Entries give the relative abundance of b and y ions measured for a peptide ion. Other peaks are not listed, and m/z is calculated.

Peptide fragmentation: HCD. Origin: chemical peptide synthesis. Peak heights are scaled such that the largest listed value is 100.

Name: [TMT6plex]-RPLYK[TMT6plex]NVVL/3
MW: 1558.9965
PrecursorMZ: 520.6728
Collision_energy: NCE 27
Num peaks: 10
132.10 24 y1
193.64 18 b1 2+
231.17 35 y2
386.27 12 b1
444.28 100 y4
558.87 12 b5 2+
587.87 12 y8 2+
615.89 18 b6 2+
665.42 53 b7 2+
714.96 29 b8 2+

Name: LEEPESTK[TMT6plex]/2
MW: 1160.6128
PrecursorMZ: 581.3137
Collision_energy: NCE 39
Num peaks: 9
243.13 72 b2
372.18 9 b3
376.28 51 y1
395.73 55 y5 2+
477.32 44 y2
564.36 100 y3
693.40 40 y4
790.45 87 y5
919.49 13 y6

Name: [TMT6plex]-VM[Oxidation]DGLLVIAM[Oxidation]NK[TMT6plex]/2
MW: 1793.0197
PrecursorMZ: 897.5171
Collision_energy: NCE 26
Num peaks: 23
329.24 28 b1
376.28 24 y1
476.27 7 b2
490.32 17 y2
591.30 100 b3
637.35 11 y3
648.32 4 b4
708.39 34 y4
733.40 6 y11 2+
761.41 19 b5
821.48 30 y5
874.49 27 b6
920.54 19 y6
973.56 32 b7
1033.63 15 y7
1086.64 24 b8
1146.71 5 y8
1157.68 10 b9
1203.73 77 y9
1304.72 4 b10
1318.76 5 y10
1418.76 5 b11
1465.80 10 y11

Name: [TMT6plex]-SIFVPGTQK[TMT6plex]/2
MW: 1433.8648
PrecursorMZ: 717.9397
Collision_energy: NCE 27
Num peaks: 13
317.20 11 b1
376.28 8 y1
430.29 17 b2
504.33 3 y2
577.35 26 b3
605.38 3 y3
662.40 3 y4
676.42 76 b4
759.46 100 y5
858.52 11 y6
1005.59 12 y7
1059.60 3 b8
1118.68 4 y8

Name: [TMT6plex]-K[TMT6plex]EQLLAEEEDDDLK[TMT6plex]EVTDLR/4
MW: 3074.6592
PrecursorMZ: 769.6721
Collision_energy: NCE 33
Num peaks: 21
175.12 12 y1
288.20 100 y2
358.74 8 b2 2+
422.77 12 b3 2+
479.31 15 b4 2+
535.85 23 b5 2+
571.37 12 b6 2+
601.87 19 y8 2+
635.89 12 b7 2+
659.38 12 y9 2+
700.41 8 b8 2+
716.90 8 y10 2+
764.93 8 b9 2+
782.10 4 b14 3+
822.45 12 b10 2+
825.11 8 b15 3+
858.14 4 b16 3+
879.96 8 b11 2+
930.16 50 b18 3+
937.48 12 b12 2+
1003.49 8 y15 2+

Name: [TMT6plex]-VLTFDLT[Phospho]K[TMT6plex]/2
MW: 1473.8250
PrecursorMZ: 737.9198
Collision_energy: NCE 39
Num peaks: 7
329.24 100 b1
376.28 60 y1
442.32 46 b2
543.37 27 b3
690.44 9 b4
805.47 56 b5
918.55 10 b6

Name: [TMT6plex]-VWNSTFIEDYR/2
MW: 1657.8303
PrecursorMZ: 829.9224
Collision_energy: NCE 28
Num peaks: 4
329.24 20 b1
338.18 100 y2
1321.66 47 b9
1330.61 13 y10

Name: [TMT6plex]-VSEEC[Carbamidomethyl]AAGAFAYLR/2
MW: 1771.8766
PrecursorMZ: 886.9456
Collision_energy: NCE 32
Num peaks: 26
175.12 58 y1
288.20 7 y2
329.24 73 b1
416.27 22 b2
451.27 6 y3
522.30 9 y4
545.31 34 b3
669.37 9 y5
674.36 30 b4
740.41 8 y6
797.43 22 y7
834.39 20 b5
868.47 24 y8
905.42 27 b6
939.50 19 y9
976.46 24 b7
1033.48 21 b8
1099.54 39 y10
1104.52 42 b9
1228.58 38 y11
1251.59 19 b10
1322.62 27 b11
1357.62 23 y12
1444.65 100 y13
1485.69 16 b12
1598.77 22 b13

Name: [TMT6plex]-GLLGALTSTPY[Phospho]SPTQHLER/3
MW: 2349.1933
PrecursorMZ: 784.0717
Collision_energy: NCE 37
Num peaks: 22
175.12 22 y1
287.19 3 b1
304.16 6 y2
400.28 16 b2
417.25 7 y3
440.74 4 y7 2+
484.25 5 y8 2+
513.36 21 b3
554.30 11 y4
570.38 37 b4
605.77 3 y9 2+
641.42 100 b5
654.29 48 y10 2+
682.36 6 y5
704.82 4 y11 2+
754.50 46 b6
855.55 18 b7
880.46 34 y7
942.58 11 b8
967.50 26 y8
1043.63 5 b9
1307.58 34 y10

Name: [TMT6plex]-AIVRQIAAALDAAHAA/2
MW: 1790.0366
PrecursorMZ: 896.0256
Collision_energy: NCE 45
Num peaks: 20
161.09 3 y2
298.15 24 y3
301.21 57 b1
369.19 2 y4
414.29 39 b2
513.36 26 b3
526.84 23 b8 2+
562.36 31 b9 2+
618.90 13 b10 2+
669.46 19 b4
676.42 100 b11 2+
711.94 11 b12 2+
797.52 4 b5
910.60 2 b6
981.64 5 b7
1052.68 7 b8
1123.71 9 b9
1236.80 3 b10
1351.83 53 b11
1422.86 7 b12